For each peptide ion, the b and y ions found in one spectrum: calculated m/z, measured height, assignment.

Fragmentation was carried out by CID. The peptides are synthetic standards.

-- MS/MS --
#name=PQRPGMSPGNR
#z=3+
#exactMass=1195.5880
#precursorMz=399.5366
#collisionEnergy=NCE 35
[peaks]
'145.085' '1' "y2++",
'175.119' '64' "y1",
'191.614' '30' "b3++",
'222.122' '561' "y4++",
'226.119' '74' "b2",
'240.140' '11' "b4++",
'265.638' '133' "y5++",
'268.651' '46' "b5++",
'289.162' '23' "y2",
'331.158' '18' "y6++",
'334.171' '232' "b6++",
'346.183' '264' "y3",
'377.687' '708' "b7++",
'382.220' '243' "b3",
'408.195' '42' "y8++",
'426.213' '74' "b8++",
'443.236' '985' "y4",
'454.724' '47' "b9++",
'479.272' '25' "b4",
'486.246' '490' "y9++",
'511.745' '53' "b10++",
'530.268' '265' "y5",
'536.294' '54' "b5",
'550.275' '1000' "y10++",
'661.309' '19' "y6",
'667.334' '124' "b6",
'718.330' '19' "y7",
'754.366' '109' "b7",
'815.383' '37' "y8",
'908.441' '2' "b9"

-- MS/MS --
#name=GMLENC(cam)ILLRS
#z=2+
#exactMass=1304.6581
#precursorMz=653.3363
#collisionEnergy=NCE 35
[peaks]
'189.069' '3' "b2",
'262.151' '127' "y2",
'301.205' '5' "y5++",
'302.153' '15' "b3",
'375.235' '129' "y3",
'381.221' '14' "y6++",
'431.196' '27' "b4",
'438.242' '64' "y7++",
'488.319' '138' "y4",
'502.763' '6' "y8++",
'545.239' '15' "b5",
'559.305' '148' "y9++",
'600.815' '1000' "b10++",
'624.826' '110' "y10++",
'705.269' '14' "b6",
'761.434' '45' "y6",
'818.354' '35' "b7",
'875.477' '92' "y7",
'931.438' '80' "b8",
'1004.519' '61' "y8",
'1044.522' '150' "b9",
'1117.603' '18' "y9",
'1200.623' '1' "b10",
'1248.644' '1' "y10"

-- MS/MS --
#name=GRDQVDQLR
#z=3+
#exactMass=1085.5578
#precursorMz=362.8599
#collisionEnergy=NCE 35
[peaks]
'175.119' '65' "y1",
'214.130' '15' "b2",
'229.111' '23' "b4++",
'266.148' '350' "y4++",
'278.646' '743' "b5++",
'288.203' '148' "y2",
'315.682' '97' "y5++",
'329.157' '19' "b3",
'336.159' '542' "b6++",
'379.711' '4' "y6++",
'400.188' '116' "b7++",
'416.262' '466' "y3",
'437.225' '10' "y7++",
'457.215' '277' "b4",
'515.275' '18' "y8++",
'531.289' '1000' "y4",
'556.284' '161' "b5",
'630.357' '28' "y5",
'671.311' '18' "b6",
'799.369' '1' "b7"

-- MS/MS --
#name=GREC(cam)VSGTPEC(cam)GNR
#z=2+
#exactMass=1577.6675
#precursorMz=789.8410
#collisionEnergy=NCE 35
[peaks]
'289.162' '15' "y2",
'343.172' '122' "b3",
'346.183' '64' "y3",
'417.182' '6' "y7++",
'424.190' '12' "b8++",
'445.693' '9' "y8++",
'489.209' '179' "y9++",
'503.203' '82' "b4",
'506.214' '869' "y4",
'537.238' '4' "b10++",
'602.271' '143' "b5",
'617.253' '38' "b11++",
'635.257' '53' "y5",
'683.280' '14' "y12++",
'689.304' '147' "b6",
'702.785' '27' "b13++",
'732.309' '943' "y6",
'746.325' '166' "b7",
'761.330' '53' "y13++",
'833.357' '135' "y7",
'847.373' '543' "b8",
'890.378' '392' "y8",
'944.425' '24' "b9",
'977.411' '802' "y9",
'1073.468' '1000' "b10",
'1076.479' '233' "y10",
'1233.499' '91' "b11",
'1236.510' '220' "y11",
'1290.520' '47' "b12",
'1365.552' '229' "y12",
'1404.563' '257' "b13"

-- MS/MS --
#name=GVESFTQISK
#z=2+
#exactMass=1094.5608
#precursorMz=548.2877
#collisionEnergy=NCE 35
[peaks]
'147.113' '1' "y1",
'157.097' '60' "b2",
'234.145' '366' "y2",
'286.140' '181' "b3",
'288.671' '2' "y5++",
'347.229' '304' "y3",
'362.205' '21' "y6++",
'373.172' '176' "b4",
'405.721' '8' "y7++",
'470.243' '840' "y8++",
'475.287' '305' "y4",
'520.240' '286' "b5",
'576.335' '933' "y5",
'621.288' '163' "b6",
'723.404' '396' "y6",
'749.346' '137' "b7",
'810.436' '1000' "y7",
'862.430' '410' "b8",
'939.478' '790' "y8",
'949.463' '300' "b9"

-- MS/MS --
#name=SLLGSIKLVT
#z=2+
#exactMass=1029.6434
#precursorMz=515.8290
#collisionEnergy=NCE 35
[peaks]
'201.123' '178' "b2",
'219.134' '64' "y2",
'314.207' '129' "b3",
'330.718' '1' "y6++",
'332.218' '20' "y3",
'350.224' '3' "b7++",
'371.229' '41' "b4",
'406.766' '139' "b8++",
'415.771' '178' "y8++",
'456.300' '877' "b9++",
'458.261' '54' "b5",
'460.313' '76' "y4",
'472.313' '3' "y9++",
'571.345' '56' "b6",
'573.397' '87' "y5",
'660.429' '78' "y6",
'699.440' '87' "b7",
'717.451' '349' "y7",
'812.524' '508' "b8",
'830.535' '353' "y8",
'911.592' '1000' "b9"

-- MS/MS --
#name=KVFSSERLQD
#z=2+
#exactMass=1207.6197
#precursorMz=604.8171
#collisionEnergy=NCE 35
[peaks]
'228.171' '47' "b2",
'262.103' '13' "y2",
'275.155' '1' "b5++",
'339.676' '3' "b6++",
'374.185' '1' "y6++",
'375.187' '47' "y3",
'375.239' '47' "b3",
'417.701' '6' "y7++",
'417.727' '6' "b7++",
'462.271' '20' "b4",
'474.269' '16' "b8++",
'491.235' '8' "y8++",
'531.289' '88' "y4",
'538.298' '367' "b9++",
'540.770' '9' "y9++",
'549.303' '19' "b5",
'660.331' '76' "y5",
'678.346' '33' "b6",
'747.363' '164' "y6",
'834.395' '384' "y7",
'834.447' '384' "b7",
'947.531' '80' "b8",
'981.464' '1000' "y8",
'1075.589' '2' "b9",
'1080.532' '422' "y9"

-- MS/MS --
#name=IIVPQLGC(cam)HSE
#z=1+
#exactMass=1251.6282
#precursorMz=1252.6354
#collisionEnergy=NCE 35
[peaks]
'372.151' '4' "y3",
'423.297' '2' "b4",
'532.182' '17' "y4",
'551.355' '3' "b5",
'589.203' '54' "y5",
'664.439' '11' "b6",
'702.288' '99' "y6",
'721.461' '8' "b7",
'830.346' '9' "y7",
'881.491' '40' "b8",
'927.399' '1000' "y8",
'1018.550' '132' "b9",
'1026.467' '168' "y9",
'1105.582' '132' "b10",
'1139.551' '8' "y10"

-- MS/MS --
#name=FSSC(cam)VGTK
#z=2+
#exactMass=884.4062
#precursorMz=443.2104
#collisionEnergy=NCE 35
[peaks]
'147.113' '21' "y1",
'235.108' '310' "b2",
'248.160' '23' "y2",
'305.182' '122' "y3",
'322.140' '7' "b3",
'326.160' '36' "y6++",
'369.676' '23' "y7++",
'404.250' '59' "y4",
'482.170' '13' "b4",
'564.281' '72' "y5",
'581.239' '26' "b5",
'638.260' '11' "b6",
'651.313' '1000' "y6",
'738.345' '259' "y7",
'739.308' '102' "b7"

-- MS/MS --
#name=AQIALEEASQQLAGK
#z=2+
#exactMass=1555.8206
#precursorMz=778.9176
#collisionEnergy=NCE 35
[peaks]
'275.171' '230' "y3",
'313.187' '90' "b3",
'366.206' '8' "y7++",
'384.224' '104' "b4",
'388.255' '240' "y4",
'466.246' '4' "y9++",
'497.308' '188' "b5",
'516.314' '311' "y5",
'587.309' '25' "y11++",
'622.828' '14' "y12++",
'626.351' '214' "b6",
'644.373' '227' "y6",
'679.370' '91' "y13++",
'731.405' '631' "y7",
'743.399' '52' "y14++",
'755.393' '305' "b7",
'802.442' '375' "y8",
'826.430' '463' "b8",
'913.463' '268' "b9",
'931.484' '425' "y9",
'1041.521' '212' "b10",
'1060.527' '613' "y10",
'1169.580' '320' "b11",
'1173.611' '237' "y11",
'1244.648' '229' "y12",
'1282.664' '640' "b12",
'1353.701' '1000' "b13",
'1357.732' '81' "y13",
'1410.722' '147' "b14",
'1485.791' '2' "y14"

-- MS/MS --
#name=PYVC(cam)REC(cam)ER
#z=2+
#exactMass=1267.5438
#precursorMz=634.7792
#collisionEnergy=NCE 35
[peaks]
'261.123' '511' "b2",
'297.121' '2' "y4++",
'304.162' '64' "y2",
'360.192' '152' "b3",
'375.172' '35' "y5++",
'403.187' '11' "b6++",
'455.187' '85' "y6++",
'464.192' '654' "y3",
'483.202' '36' "b7++",
'504.721' '181' "y7++",
'520.222' '98' "b4",
'547.723' '162' "b8++",
'586.253' '302' "y8++",
'593.235' '417' "y4",
'676.324' '220' "b5",
'749.336' '38' "y5",
'805.366' '536' "b6",
'909.367' '45' "y6",
'965.397' '76' "b7",
'1008.435' '42' "y7",
'1094.439' '1000' "b8"

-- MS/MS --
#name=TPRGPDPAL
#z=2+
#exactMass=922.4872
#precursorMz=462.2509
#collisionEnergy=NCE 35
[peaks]
'132.102' '8' "y1",
'199.108' '9' "b2",
'203.139' '26' "y2",
'255.145' '1' "b5++",
'300.192' '477' "y3",
'312.659' '15' "b6++",
'355.209' '30' "b3",
'361.185' '123' "b7++",
'363.201' '2' "y7++",
'396.704' '1000' "b8++",
'411.727' '58' "y8++",
'412.230' '58' "b4",
'415.219' '6' "y4",
'509.283' '4' "b5",
'512.271' '5' "y5",
'569.293' '27' "y6",
'624.310' '733' "b6",
'721.363' '40' "b7",
'725.394' '21' "y7",
'792.400' '164' "b8",
'822.447' '4' "y8"

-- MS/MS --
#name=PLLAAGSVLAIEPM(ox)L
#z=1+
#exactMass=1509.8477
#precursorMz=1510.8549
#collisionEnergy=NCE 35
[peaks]
'466.302' '28' "b5",
'505.233' '9' "y4",
'523.324' '34' "b6",
'610.356' '24' "b7",
'618.317' '4' "y5",
'689.354' '7' "y6",
'709.424' '67' "b8",
'802.438' '48' "y7",
'822.508' '150' "b9",
'893.545' '341' "b10",
'901.506' '6' "y8",
'988.538' '213' "y9",
'1006.630' '453' "b11",
'1045.560' '11' "y10",
'1116.597' '14' "y11",
'1135.672' '1000' "b12",
'1187.634' '8' "y12",
'1232.725' '15' "b13",
'1300.718' '6' "y13",
'1379.760' '51' "b14",
'1413.802' '4' "y14"